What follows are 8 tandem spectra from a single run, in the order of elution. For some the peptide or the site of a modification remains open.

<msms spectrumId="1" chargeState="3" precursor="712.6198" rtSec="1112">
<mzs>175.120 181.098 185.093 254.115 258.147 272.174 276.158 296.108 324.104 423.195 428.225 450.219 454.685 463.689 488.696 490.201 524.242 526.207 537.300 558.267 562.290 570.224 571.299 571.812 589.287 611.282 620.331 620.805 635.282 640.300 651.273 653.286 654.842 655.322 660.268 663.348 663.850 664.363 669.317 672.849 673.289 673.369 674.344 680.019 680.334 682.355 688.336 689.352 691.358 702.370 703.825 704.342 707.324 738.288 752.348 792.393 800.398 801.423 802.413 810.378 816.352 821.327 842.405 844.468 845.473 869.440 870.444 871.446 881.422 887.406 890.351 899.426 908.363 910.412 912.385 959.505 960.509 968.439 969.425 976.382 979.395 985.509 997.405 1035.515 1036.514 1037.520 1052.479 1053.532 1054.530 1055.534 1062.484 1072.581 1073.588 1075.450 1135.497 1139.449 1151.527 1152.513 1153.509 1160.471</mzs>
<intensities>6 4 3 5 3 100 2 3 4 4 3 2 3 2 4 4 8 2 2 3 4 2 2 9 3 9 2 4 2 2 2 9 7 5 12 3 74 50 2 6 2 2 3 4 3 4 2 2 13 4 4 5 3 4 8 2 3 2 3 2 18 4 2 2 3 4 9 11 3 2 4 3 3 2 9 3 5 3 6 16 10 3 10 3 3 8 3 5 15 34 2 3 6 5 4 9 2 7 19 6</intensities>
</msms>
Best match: TTRS[Phospho]PDTSAYC[Carbamidomethyl]YETM[Oxidation]EK (prob. 65%); TT[Phospho]RSPDTSAYC[Carbamidomethyl]YETM[Oxidation]EK (prob. 20%); T[Phospho]TRSPDTSAYC[Carbamidomethyl]YETM[Oxidation]EK (prob. 15%)
The site of the modification is ambiguous.
Protein: Microtubule-associated protein 1B (Map1b, P14873); Neutral mass: 2134.838 Da
Peaks accounted for, assuming the first: [(185.09, "b2-H2O"), (254.12, "y4-NH3++"), (258.15, "y2-H2O"), (276.16, "y2"), (423.20, "y3"), (428.23, "b4-H3PO4"), (450.22, "b9-H3PO4++"), (454.69, "b8-H2O++"), (463.69, "b8++"), (488.70, "y7++"), (490.20, "b9-H2O++"), (524.24, "y4"), (526.21, "b4"), (570.22, "y8++"), (589.29, "y5-CH4SO"), (635.28, "y5-H2O"), (653.29, "y5"), (738.29, "b6"), (752.35, "y6-CH4SO"), (816.35, "y6"), (821.33, "b7-H2O"), (899.43, "b9-H3PO4"), (908.36, "b8-H2O"), (912.39, "y7-CH4SO"), (976.38, "y7"), (979.40, "b9-H2O"), (997.41, "b9"), (1062.48, "b10-H3PO4"), (1075.45, "y8-CH4SO"), (1139.45, "y8"), (1160.47, "b10")]

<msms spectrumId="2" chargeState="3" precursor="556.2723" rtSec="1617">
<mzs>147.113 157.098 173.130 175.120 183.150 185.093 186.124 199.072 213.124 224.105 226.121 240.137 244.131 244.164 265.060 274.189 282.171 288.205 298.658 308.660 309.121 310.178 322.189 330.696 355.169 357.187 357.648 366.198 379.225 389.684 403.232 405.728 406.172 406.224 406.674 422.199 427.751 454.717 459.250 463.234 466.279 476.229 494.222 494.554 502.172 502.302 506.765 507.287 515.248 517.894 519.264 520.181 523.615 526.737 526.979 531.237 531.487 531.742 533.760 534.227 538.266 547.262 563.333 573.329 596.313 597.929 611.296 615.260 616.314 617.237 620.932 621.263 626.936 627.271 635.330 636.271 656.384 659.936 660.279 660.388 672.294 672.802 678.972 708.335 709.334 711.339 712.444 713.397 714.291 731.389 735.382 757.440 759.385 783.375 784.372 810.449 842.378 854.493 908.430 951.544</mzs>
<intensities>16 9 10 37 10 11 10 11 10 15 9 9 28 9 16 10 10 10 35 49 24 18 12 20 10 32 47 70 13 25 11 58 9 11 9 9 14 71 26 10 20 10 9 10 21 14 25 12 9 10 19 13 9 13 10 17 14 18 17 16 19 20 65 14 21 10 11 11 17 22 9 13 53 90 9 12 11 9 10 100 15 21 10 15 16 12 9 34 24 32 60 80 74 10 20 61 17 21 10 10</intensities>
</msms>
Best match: VGGREPYPGS[Phospho]AEVIR (prob. 99%)
Chemical formula: C69H112N21O25P; Protein: Neurexin-1 (Nrxn1, Q9CS84); Neutral mass: 1665.795 Da
Peaks accounted for: [(157.10, "b2"), (175.12, "y1"), (186.12, "a3"), (288.21, "y2"), (298.66, "b6++"), (405.73, "y8-H3PO4++"), (454.72, "y8++"), (523.62, "p-H3PO4+++"), (596.31, "b6"), (656.38, "y6-H3PO4"), (713.40, "y7-H3PO4"), (731.39, "a7"), (735.38, "y14-H3PO4++"), (759.39, "b7"), (784.37, "y14++"), (810.45, "y8-H3PO4"), (908.43, "y8")]

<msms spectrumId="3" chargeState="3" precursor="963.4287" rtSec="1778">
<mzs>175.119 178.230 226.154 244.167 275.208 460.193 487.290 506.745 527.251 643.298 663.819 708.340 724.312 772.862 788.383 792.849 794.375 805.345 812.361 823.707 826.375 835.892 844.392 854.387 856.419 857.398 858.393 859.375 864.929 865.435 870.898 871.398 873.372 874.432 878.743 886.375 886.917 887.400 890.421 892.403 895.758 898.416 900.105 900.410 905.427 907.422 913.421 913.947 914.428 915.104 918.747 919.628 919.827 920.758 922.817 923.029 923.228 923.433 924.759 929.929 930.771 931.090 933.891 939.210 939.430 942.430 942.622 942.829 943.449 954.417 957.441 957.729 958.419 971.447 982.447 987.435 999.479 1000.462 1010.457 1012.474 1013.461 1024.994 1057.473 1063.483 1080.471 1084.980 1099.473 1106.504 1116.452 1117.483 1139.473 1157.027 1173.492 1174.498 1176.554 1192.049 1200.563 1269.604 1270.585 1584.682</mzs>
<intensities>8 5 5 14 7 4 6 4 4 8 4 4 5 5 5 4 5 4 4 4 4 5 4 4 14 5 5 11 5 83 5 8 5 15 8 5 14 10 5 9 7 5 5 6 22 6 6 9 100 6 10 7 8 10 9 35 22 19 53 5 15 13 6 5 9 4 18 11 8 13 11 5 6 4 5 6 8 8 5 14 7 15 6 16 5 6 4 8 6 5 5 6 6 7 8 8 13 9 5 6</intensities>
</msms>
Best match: S[Phospho]SPHSTYYIGQSSSGGSIHSNLEQER (prob. 50%); SS[Phospho]PHSTYYIGQSSSGGSIHSNLEQER (prob. 45%)
The site of the modification is ambiguous.
Neutral mass: 2887.264 Da
Peaks accounted for, assuming the first: [(175.12, "y1"), (506.75, "y8++"), (663.82, "y12++"), (788.38, "y6"), (794.38, "y15++"), (857.40, "y7-H2O"), (858.39, "y16++"), (878.74, "y24+++"), (886.92, "y17++"), (930.77, "p-H3PO4+++"), (943.45, "y18++"), (957.73, "p-NH3+++"), (958.42, "b19-H3PO4++"), (1012.47, "y8"), (1024.99, "y19++"), (1106.50, "y20++"), (1116.45, "b9"), (1157.03, "y21++"), (1192.05, "y22-NH3++"), (1200.56, "y22++"), (1269.60, "y11")]

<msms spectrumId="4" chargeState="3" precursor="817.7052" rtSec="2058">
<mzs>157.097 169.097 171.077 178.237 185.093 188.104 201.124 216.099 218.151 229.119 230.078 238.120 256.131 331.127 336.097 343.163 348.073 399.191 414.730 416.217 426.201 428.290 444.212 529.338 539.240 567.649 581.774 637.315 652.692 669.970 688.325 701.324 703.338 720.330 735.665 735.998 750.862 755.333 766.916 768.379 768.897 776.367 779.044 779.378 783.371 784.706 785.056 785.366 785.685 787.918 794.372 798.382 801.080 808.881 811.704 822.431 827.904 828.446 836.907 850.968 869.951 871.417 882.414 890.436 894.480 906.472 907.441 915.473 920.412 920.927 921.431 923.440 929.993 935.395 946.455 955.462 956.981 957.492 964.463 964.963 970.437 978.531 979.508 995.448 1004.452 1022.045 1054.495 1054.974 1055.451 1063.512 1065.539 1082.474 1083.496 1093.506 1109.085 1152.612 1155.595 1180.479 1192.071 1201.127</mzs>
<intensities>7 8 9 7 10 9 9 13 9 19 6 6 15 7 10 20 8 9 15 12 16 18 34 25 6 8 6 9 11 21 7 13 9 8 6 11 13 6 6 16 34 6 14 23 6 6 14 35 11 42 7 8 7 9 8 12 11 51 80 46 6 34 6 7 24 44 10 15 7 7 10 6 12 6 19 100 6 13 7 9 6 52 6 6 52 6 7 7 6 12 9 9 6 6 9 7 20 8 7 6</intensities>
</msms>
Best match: LDNTPAS[Phospho]PPRS[Phospho]PTEPSDTPIAK (prob. 98%)
Chemical formula: C98H161N27O42P2; Protein: Transforming acidic coiled-coil-containing protein 2 (Tacc2, Q9JJG0); Neutral mass: 2450.094 Da
Peaks accounted for: [(157.10, "int. PS-CO"), (169.10, "int. PA"), (185.09, "int. PS"), (188.10, "int. NT-CO"), (201.12, "a2"), (216.10, "int. NT"), (218.15, "y2"), (229.12, "b2"), (230.08, "int. DN"), (331.13, "int. DNT"), (336.10, "int. PAS[Phospho]"), (343.16, "b3"), (414.73, "y8++"), (416.22, "a4"), (426.20, "b4-H2O"), (428.29, "y4"), (444.21, "b4"), (529.34, "y5"), (779.38, "y14-H2O++"), (787.92, "y15-H3PO4++"), (811.70, "p-H2O+++"), (827.90, "y15-H2O++"), (828.45, "y8"), (836.91, "y15++"), (871.42, "y16-H3PO4++"), (920.41, "y16++"), (955.46, "y18-H3PO4++"), (957.49, "y9"), (995.45, "y18-H2O++"), (1004.45, "y18++"), (1054.97, "y19++"), (1155.60, "y11")]

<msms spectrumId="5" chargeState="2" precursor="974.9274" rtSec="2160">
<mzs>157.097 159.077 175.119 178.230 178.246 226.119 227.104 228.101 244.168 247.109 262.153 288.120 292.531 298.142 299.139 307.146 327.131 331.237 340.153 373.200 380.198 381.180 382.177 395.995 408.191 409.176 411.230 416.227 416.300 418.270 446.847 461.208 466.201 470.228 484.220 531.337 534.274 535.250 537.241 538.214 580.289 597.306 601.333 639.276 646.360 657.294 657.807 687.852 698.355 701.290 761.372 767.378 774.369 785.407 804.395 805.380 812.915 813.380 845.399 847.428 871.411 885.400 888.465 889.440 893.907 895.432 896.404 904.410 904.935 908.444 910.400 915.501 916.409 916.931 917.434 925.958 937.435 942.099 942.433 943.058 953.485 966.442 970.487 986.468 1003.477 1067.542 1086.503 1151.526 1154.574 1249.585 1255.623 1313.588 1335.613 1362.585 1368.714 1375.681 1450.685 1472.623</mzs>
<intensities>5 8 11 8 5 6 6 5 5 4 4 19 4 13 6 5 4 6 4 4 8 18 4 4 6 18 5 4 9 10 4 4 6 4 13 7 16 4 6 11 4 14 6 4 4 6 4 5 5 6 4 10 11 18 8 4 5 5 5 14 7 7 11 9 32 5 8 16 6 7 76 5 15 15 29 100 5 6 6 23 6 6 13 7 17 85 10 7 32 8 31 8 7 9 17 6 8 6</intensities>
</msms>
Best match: SAELDASDSSSSS[Phospho]NLSLAK (prob. 25%); SAELDASDSSS[Phospho]SSNLSLAK (prob. 20%); SAELDASDSSSS[Phospho]SNLSLAK (prob. 20%); SAELDAS[Phospho]DSSSSSNLSLAK (prob. 5%)
The site of the modification is ambiguous.
Neutral mass: 1947.840 Da
Peaks accounted for, assuming the first: [(159.08, "b2"), (288.12, "b3"), (331.24, "y3"), (418.27, "y4"), (537.24, "y10++"), (888.47, "y9-H3PO4"), (986.47, "y9"), (1362.59, "y13"), (1450.69, "y15-H3PO4")]

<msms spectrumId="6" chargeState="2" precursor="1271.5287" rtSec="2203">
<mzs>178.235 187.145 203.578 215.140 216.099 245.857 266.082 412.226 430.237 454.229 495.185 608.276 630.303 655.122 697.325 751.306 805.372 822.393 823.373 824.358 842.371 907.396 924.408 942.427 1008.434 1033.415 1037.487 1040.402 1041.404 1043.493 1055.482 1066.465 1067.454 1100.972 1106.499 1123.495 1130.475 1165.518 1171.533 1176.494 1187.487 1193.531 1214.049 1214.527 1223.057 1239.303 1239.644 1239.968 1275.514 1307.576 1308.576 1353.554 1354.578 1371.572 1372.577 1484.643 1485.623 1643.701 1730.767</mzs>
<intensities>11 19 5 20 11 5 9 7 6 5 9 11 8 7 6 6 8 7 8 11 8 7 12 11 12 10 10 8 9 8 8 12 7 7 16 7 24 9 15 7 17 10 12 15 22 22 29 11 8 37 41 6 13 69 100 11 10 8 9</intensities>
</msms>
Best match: TLSQSSES[Phospho]GTLPSGPPGHTM[Oxidation]EVSC[Carbamidomethyl] (prob. 35%); TLSQSS[Phospho]ESGTLPSGPPGHTM[Oxidation]EVSC[Carbamidomethyl] (prob. 20%); TLSQS[Phospho]SESGTLPSGPPGHTM[Oxidation]EVSC[Carbamidomethyl] (prob. 20%); TLSQSSESGT[Phospho]LPSGPPGHTM[Oxidation]EVSC[Carbamidomethyl] (prob. 5%)
The site of the modification is ambiguous.
Protein: Protein NDRG2 (Ndrg2, Q9QYG0); Neutral mass: 2541.043 Da
Peaks accounted for, assuming the first: [(187.15, "a2"), (215.14, "b2"), (266.08, "y2"), (412.23, "b4-H2O"), (1033.42, "y9"), (1040.40, "b10-H2O"), (1041.40, "b10-H2O 13C"), (1066.47, "y10-CH4SO"), (1123.50, "y11-CH4SO"), (1130.48, "y10"), (1187.49, "y11"), (1307.58, "y13-CH4SO"), (1308.58, "y13-CH4SO 13C"), (1353.55, "y13-H2O"), (1371.57, "y13"), (1372.58, "y13 13C")]

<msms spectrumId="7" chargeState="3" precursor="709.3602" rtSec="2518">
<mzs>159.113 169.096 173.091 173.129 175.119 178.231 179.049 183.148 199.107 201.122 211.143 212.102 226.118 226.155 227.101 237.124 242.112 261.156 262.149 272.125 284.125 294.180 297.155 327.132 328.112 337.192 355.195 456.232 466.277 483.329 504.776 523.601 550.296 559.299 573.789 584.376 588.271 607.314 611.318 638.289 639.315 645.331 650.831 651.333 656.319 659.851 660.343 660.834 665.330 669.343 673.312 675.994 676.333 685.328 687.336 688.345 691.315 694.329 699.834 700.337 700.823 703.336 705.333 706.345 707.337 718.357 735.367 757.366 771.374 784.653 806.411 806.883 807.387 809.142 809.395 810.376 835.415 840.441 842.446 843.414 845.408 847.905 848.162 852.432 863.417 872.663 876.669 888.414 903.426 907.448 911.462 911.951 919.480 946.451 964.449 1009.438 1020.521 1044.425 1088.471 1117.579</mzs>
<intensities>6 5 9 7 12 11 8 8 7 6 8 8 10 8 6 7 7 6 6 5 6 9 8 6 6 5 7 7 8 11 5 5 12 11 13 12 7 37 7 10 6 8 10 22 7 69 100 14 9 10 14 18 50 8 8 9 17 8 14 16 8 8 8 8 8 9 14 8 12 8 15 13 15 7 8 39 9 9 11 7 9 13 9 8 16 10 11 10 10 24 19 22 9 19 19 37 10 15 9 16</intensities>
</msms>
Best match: S[Phospho]PPRASYVAPLTAQPATYR (prob. 75%); SPPRAS[Phospho]YVAPLTAQPATYR (prob. 10%)
The site of the modification is ambiguous.
Neutral mass: 2125.059 Da
Peaks accounted for, assuming the first: [(175.12, "y1"), (297.16, "int. AQP"), (456.23, "b9-H3PO4++"), (504.78, "b10-H3PO4++"), (550.30, "y10-H2O++"), (559.30, "y10++"), (607.31, "y5"), (660.83, "b12++"), (687.34, "b13-H2O++"), (703.34, "p-H2O+++"), (718.36, "y6-NH3"), (735.37, "y6"), (806.41, "y7"), (835.42, "b16-H2O++"), (840.44, "b8-H3PO4"), (907.45, "y8"), (911.46, "b9-H3PO4"), (1009.44, "b9"), (1020.52, "y9"), (1088.47, "b10-H2O"), (1117.58, "y10")]

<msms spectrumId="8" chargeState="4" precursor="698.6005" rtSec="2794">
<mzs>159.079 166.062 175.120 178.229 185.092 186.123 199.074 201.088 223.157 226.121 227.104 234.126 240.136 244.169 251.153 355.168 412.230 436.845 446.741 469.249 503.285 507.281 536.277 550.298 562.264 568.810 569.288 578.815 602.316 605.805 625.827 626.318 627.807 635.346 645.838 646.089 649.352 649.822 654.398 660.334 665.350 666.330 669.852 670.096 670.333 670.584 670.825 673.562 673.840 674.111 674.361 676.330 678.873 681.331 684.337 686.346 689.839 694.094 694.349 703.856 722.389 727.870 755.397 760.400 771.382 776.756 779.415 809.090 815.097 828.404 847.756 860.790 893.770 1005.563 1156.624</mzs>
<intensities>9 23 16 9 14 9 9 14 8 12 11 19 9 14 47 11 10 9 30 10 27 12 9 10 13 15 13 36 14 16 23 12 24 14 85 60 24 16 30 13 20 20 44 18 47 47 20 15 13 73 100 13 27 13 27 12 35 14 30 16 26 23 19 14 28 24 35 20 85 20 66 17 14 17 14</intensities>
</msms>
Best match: IHDLREQLMNSSLGS[Phospho]GTASLRSNPK (prob. 30%); IHDLREQLMNSSLGSGTASLRS[Phospho]NPK (prob. 30%); IHDLREQLMNSSLGSGTAS[Phospho]LRSNPK (prob. 20%); IHDLREQLMNSSLGSGT[Phospho]ASLRSNPK (prob. 10%)
The site of the modification is ambiguous.
Protein: Disks large homolog 4 (Dlg4, Q62108); Neutral mass: 2790.373 Da
Peaks accounted for, assuming the first: [(223.16, "a2"), (240.14, "b4++"), (244.17, "y2"), (251.15, "b2"), (446.74, "b7++"), (503.29, "b8++"), (507.28, "y10-NH3++"), (568.81, "b9++"), (578.82, "y12-H3PO4++"), (625.83, "b10++"), (627.81, "y12++"), (660.33, "b11-H2O++"), (670.33, "y24++++"), (670.58, "y24++++ 13C"), (674.11, "p-H3PO4++++"), (674.36, "p-H3PO4++++ 13C"), (678.87, "y14-H3PO4++"), (694.35, "p-NH3++++"), (703.86, "b12-H2O++"), (722.39, "y15-H3PO4++"), (727.87, "y14++"), (760.40, "b13-H2O++"), (771.38, "y15++"), (779.42, "y16-H3PO4++"), (828.40, "y16++"), (847.76, "y23+++"), (1005.56, "b8"), (1156.62, "y12-H3PO4")]

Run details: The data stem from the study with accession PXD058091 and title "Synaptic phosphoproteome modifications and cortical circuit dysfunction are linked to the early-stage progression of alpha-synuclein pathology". The origin of the sample is Mus musculus. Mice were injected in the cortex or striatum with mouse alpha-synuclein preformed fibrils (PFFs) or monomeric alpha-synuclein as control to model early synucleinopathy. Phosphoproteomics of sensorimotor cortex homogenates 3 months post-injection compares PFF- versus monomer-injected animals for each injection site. The sample: strain: C57; material: sensorimotor cortex homogenate; treatment: alpha-synuclein preformed fibrils; time: 3 months post-injection; extract: phosphopeptide enrichment (PolyMAC). Digestion was done with trypsin. Acquisition: HCD on Orbitrap Fusion Lumos.